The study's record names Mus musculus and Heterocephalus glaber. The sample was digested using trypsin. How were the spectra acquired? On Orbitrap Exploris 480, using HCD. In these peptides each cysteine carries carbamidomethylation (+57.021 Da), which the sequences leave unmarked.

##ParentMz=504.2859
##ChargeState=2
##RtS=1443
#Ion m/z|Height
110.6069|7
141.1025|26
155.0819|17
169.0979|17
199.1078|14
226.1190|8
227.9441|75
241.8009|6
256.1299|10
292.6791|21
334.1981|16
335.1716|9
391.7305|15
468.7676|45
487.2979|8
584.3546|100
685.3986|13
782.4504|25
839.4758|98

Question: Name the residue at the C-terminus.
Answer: R = arginine.

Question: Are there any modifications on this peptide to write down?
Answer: No reportable modification.

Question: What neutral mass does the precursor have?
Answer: Neutral mass = 2 × (m/z − 1.00728) = 1006.557 Da.

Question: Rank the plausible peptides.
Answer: APGPTPGLAAR 99%

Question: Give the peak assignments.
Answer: {"487.2979": "y(5)+", "584.3546": "y(6)+", "292.6791": "y(6)++", "685.3986": "y(7)+", "782.4504": "y(8)+", "391.7305": "y(8)++", "839.4758": "y(9)+", "468.7676": "y(10)++", "169.0979": "b(2)+", "226.1190": "b(3)+", "334.1981": "y(7)-H2O++", "141.1025": "a(2)+", "155.0819": "int. PG", "199.1078": "int. PT", "256.1299": "int. GPT"}

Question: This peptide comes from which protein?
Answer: UDP-N-acetylhexosamine pyrophosphorylase-like protein 1 (Uap1l1, A0AAX6PCX3, Heterocephalus glaber), residues 80 to 90.

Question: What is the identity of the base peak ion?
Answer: That peak, m/z 584.3546, is y(6)+: the last 6 residues (PGLAAR), charge 1+.